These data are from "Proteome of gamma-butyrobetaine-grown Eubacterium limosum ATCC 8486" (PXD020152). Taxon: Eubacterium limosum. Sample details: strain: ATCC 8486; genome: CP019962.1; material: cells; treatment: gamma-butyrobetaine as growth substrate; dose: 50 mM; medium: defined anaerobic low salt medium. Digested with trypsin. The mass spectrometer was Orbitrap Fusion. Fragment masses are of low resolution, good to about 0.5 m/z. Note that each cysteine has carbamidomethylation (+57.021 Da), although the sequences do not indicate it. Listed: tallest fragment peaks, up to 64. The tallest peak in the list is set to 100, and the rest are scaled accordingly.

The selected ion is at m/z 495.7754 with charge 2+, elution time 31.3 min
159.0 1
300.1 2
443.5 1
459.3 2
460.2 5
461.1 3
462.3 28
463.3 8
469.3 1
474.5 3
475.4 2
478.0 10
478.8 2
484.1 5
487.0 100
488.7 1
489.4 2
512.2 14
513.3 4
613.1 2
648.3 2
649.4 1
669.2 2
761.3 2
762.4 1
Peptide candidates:
  QTLWPAFK (fairly confident)
Calculated mass: 989.5335 Da; Stretches of unproven order: Q1-L3, P5-K8
Fragment ions: 462.3 [y4], 463.3 [y4 13C], 487.0 [parent-H2O^2], 512.2 [b4-NH3], 513.3 [b4-NH3 13C], 648.3 [y5], 649.4 [y5 13C]